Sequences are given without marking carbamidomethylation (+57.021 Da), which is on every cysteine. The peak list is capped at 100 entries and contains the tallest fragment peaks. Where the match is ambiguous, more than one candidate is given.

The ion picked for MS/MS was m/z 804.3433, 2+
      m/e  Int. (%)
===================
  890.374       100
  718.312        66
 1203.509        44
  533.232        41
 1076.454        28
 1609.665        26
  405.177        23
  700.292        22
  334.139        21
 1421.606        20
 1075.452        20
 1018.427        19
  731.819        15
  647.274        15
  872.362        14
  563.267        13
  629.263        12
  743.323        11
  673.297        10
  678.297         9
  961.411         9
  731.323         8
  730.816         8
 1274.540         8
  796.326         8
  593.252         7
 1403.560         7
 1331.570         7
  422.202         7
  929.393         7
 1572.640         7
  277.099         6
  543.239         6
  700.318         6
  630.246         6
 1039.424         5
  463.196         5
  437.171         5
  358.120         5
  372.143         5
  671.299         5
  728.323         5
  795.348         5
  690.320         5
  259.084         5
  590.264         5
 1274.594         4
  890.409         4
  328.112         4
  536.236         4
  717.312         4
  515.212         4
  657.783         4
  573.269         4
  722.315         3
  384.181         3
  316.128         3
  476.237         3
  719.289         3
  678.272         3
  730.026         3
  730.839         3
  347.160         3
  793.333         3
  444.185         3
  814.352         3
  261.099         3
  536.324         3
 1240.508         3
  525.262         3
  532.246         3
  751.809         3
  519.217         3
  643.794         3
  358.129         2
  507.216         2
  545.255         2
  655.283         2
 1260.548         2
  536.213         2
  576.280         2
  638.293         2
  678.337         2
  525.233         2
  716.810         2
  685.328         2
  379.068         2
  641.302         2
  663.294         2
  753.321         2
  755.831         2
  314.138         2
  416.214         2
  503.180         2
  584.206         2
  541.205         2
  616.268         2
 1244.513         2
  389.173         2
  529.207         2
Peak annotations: 277.099 y2, 316.128 b3-H2O, 328.112 int PDD, 334.139 b3, 405.177 b4, 416.214 int SKAE, 437.171 y8-NH3++, 476.237 y4, 533.232 b5, 543.239 int PDDSK, 545.255 y5-H2O, 563.267 y5, 590.264 b6, 593.252 y12-H2O++, 629.263 b7-H2O, 630.246 b7-NH3, 647.274 b7, 657.783 b14-NH3++, 678.297 y6, 690.320 a8, 700.292 b8-H2O, 718.312 b8, 722.315 b15-NH3++, 730.816 b15++, 731.323 b15++ iso1, 793.333 y7, 795.348 parent-H2O++, 872.362 y8-H2O, 890.374 y8, 961.411 y9, 1018.427 y10, 1075.452 y11, 1203.509 y12, 1260.548 b13, 1274.540 y13, 1331.570 b14, 1421.606 y14
Peptide candidates:
* ADFAQGGAPDDSKAEE	secure, 99%
Mods: none
Formula: C66H98N18O29
Source protein: Alanine--tRNA ligase (alaS, Q9A5C1)
Residues: 854-869
Species: Caulobacter vibrioides
Observed mass: 1606.672 Da
Order not shown by the fragments: A1-D2

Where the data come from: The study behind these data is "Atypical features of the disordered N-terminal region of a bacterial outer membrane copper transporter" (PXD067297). The material is from Caulobacter vibrioides NA1000. The sample: strain: NA1000; medium: PYE. The protease used was trypsin. The instrument was timsTOF Pro.